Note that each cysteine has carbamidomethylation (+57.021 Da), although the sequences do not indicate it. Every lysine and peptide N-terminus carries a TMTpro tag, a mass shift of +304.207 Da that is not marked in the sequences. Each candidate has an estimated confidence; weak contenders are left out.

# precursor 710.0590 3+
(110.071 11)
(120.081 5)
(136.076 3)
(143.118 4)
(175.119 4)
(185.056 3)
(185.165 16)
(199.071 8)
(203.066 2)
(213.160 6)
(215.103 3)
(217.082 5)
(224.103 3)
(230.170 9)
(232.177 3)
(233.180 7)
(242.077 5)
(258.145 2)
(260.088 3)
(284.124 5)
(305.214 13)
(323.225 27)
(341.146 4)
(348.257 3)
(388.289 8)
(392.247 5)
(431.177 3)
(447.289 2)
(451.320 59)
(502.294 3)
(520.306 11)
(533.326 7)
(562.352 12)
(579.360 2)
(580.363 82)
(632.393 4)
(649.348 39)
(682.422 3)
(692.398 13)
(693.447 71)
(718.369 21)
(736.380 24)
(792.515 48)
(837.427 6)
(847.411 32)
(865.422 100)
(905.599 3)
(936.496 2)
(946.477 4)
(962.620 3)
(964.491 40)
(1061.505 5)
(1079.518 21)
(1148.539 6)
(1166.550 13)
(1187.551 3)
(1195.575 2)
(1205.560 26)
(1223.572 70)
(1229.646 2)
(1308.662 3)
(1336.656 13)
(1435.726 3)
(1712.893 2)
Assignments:
185.056	DS-H2O internal
185.165	IV-CO internal
199.071	ES-H2O internal
203.066	DS internal
213.160	IV internal
215.103	VD internal
217.082	ES internal
242.077	DSG-H2O internal
258.145	SGI internal
260.088	DSG internal
305.214	cleaved tag
392.247	b1
431.177	SEVD internal
451.320	y1
502.294	b2-H2O
520.306	b2
562.352	y2-H2O
580.363	y2
649.348	b3
693.447	y3
718.369	b4-H2O
736.380	b4
792.515	y4
837.427	a5
847.411	b5-H2O
865.422	b5
905.599	y5
936.496	a6
946.477	b6-H2O
962.620	y6
964.491	b6
1061.505	b7-H2O
1079.518	b7
1148.539	b8-H2O
1166.550	b8
1195.575	a9
1205.560	b9-H2O
1223.572	b9
1308.662	a10
1336.656	b10
1435.726	b11
Sequence: SQESEVDSGIVIEK
Assignment confidence: firm
Chemical formula: C79[13C]14H156N18[15N]4O33; Mass error: -0.2 ppm; Share of listed intensity explained: 85%; Bonds covered: 13 of 13; Source protein: Two pore calcium channel protein 1 (Tpcn1, Q9WTN5); Protein positions: 701-714

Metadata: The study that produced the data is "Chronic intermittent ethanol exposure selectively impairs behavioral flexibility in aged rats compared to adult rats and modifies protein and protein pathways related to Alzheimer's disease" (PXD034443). Sample source (organism): Rattus norvegicus. The sample: material: hippocampus; time: aged (70 weeks old at start); tmt mix: ethanol gavage and water gavage rats; fraction: 14. Enzyme used for proteolysis: trypsin. Mass spectrometer used: Q Exactive HF.